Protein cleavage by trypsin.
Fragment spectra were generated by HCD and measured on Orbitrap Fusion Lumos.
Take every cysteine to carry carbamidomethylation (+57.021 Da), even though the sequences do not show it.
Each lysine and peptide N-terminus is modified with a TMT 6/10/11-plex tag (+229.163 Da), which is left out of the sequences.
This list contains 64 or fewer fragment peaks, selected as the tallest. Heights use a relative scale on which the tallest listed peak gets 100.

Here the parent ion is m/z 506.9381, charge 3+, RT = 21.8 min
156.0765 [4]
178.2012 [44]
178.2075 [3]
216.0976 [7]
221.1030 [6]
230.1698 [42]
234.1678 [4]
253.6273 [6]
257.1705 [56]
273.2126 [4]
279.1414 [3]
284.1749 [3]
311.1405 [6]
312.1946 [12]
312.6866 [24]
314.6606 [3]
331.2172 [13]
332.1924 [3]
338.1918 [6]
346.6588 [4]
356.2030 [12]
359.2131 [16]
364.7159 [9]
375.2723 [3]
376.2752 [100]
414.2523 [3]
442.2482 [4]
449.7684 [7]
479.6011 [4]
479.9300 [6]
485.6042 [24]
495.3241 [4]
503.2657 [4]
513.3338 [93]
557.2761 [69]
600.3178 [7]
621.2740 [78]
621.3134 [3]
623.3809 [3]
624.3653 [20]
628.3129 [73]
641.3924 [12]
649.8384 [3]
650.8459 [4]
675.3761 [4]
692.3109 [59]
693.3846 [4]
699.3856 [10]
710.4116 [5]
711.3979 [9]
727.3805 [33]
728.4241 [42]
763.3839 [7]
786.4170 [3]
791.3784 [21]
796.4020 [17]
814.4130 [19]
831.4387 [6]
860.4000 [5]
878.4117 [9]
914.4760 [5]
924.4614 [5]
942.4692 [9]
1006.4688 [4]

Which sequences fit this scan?
EM(+15.99)DAVSQHK
Confidence: almost certain, 99%

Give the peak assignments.
376.28 -> y1, 513.33 -> y2, 257.17 -> y2++, 641.39 -> y3, 728.42 -> y4, 364.72 -> y4++, 414.25 -> y5++, 449.77 -> y6++, 359.21 -> b1, 621.27 -> b3, 692.31 -> b4, 791.38 -> b5, 878.41 -> b6, 1006.47 -> b7, 495.32 -> y2-H2O, 623.38 -> y3-H2O, 624.37 -> y3-NH3, 312.69 -> y3-NH3++, 710.41 -> y4-H2O, 711.40 -> y4-NH3, 356.20 -> y4-NH3++, 442.25 -> b2-CH4SO, 557.28 -> b3-CH4SO, 628.31 -> b4-CH4SO, 727.38 -> b5-CH4SO, 814.41 -> b6-CH4SO, 860.40 -> b6-H2O, 942.47 -> b7-CH4SO, 331.22 -> a1, 763.38 -> a5, 485.60 -> prec-CH4SO+++, 216.10 -> int(SQ), 230.17 -> tag ion